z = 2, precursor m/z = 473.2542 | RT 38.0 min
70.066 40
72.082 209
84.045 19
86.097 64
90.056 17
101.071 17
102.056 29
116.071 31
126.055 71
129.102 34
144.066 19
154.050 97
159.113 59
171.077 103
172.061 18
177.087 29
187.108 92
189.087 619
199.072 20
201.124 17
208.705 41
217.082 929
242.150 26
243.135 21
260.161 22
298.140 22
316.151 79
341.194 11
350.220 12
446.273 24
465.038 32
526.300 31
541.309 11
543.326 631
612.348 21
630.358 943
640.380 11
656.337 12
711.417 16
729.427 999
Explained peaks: y1 90.056 | y2 177.087 | y4 446.273 | y5 543.326 | y6 630.358 | y7 729.427 | b2 217.082 | b3 316.151 | b6 656.337 | y5-NH3 526.300 | y6-H2O 612.348 | y7-H2O 711.417 | b2-H2O 199.072 | b3-H2O 298.140 | a2 189.087 | VS-CO internal 159.113 | VS internal 187.108 | IS internal 201.124 | SPR internal 341.194 | imm P 70.066 | imm V 72.082 | imm E-H2O 84.045 | imm L/I 86.097 | imm E 102.056
Leading candidate: SEVSPRISA
Assignment confidence: 99%
Modified residues: none | Mass error: +1.2 ppm | Share of listed intensity explained: 90% | Bond coverage: 7 of 8 | Measured neutral mass: 944.494 Da | Order taken from the database: S1-E2

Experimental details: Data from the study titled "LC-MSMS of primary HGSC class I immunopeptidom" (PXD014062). Taxonomy: Homo sapiens. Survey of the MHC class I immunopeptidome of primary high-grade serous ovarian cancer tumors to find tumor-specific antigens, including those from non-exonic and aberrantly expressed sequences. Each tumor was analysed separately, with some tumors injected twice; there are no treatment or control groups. Sample details: material: ovarian tumor tissue; clinical group: high-grade serous ovarian carcinoma; extract: MHC class I immunoprecipitated peptides (W6/32). Sample preparation did not include digestion with a protease. Spectra from Q Exactive HF.